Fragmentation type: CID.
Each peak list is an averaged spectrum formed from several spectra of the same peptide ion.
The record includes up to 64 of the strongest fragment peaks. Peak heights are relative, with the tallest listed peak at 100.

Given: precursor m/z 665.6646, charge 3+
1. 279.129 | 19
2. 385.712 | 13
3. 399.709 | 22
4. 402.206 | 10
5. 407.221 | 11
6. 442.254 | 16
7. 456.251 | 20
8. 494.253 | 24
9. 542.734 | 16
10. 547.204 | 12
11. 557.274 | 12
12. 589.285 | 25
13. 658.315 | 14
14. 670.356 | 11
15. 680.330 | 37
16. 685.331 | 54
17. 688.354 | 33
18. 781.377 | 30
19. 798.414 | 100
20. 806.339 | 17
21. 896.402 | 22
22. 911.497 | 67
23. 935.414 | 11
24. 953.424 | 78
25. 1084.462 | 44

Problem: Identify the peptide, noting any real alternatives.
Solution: GAPHPPQLLMGDTWSKPY - 99%

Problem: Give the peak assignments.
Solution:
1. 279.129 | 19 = y2
2. 385.712 | 13 = ?
3. 399.709 | 22 = b8++
4. 402.206 | 10 = internal WSK
5. 407.221 | 11 = y3
6. 442.254 | 16 = ?
7. 456.251 | 20 = b9++
8. 494.253 | 24 = y4
9. 542.734 | 16 = y9++
10. 547.204 | 12 = ?
11. 557.274 | 12 = b6
12. 589.285 | 25 = ?
13. 658.315 | 14 = b13++
14. 670.356 | 11 = internal PHPPQL
15. 680.330 | 37 = y5
16. 685.331 | 54 = b7
17. 688.354 | 33 = ?
18. 781.377 | 30 = y6
19. 798.414 | 100 = b8
20. 806.339 | 17 = ?
21. 896.402 | 22 = y7
22. 911.497 | 67 = b9
23. 935.414 | 11 = y8-H2O
24. 953.424 | 78 = y8
25. 1084.462 | 44 = y9

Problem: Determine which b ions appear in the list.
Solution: b6, b7, b8, b9 and b13.